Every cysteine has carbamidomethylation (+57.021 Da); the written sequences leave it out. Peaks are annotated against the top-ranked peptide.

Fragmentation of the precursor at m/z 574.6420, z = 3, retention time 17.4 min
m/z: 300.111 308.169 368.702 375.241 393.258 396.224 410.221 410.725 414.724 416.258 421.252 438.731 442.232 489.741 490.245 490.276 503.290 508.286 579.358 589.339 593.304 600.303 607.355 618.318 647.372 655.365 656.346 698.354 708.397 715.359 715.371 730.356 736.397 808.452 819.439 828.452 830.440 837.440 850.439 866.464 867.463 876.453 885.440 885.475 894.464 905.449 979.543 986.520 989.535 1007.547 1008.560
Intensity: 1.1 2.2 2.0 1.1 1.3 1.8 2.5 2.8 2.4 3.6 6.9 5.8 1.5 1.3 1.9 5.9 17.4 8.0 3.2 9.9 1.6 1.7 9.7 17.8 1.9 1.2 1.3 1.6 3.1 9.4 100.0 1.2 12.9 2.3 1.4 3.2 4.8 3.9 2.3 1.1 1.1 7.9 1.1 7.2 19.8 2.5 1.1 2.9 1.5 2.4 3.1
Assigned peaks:
416.258 → y4
503.290 → y5
618.318 → y6
715.371 → y7
828.452 → y8
414.724 → y8^2+
885.475 → y9
986.520 → y10
308.169 → b3
421.252 → b4
508.286 → b5
607.355 → b6
736.397 → b7
368.702 → b7^2+
837.440 → b8
894.464 → b9
1007.547 → b10
600.303 → y6-H2O
867.463 → y9-H2O
490.276 → b5-H2O
589.339 → b6-H2O
819.439 → b8-H2O
410.221 → b8-H2O^2+
876.453 → b9-H2O
438.731 → b9-H2O^2+
989.535 → b10-H2O
393.258 → a4
579.358 → a6
708.397 → a7
866.464 → a9
Match: HGLISVETGLPDSGIAR
How sure: 99%
Other candidates: -
Elemental formula: C74H124N22O25; Theoretical neutral mass: 1720.9108 Da; Matched intensity: 85%; Source protein: non-specific protein-tyrosine kinase (Amuc_2078, B2UPB6); Location: 353-369; Measured neutral mass: 1720.904 Da; Residues the ladder does not order: H1-L3, G14-R17

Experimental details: Taxon: Akkermansia muciniphila ATCC BAA-835. Protein digestion was performed with trypsin. Spectra from timsTOF Pro.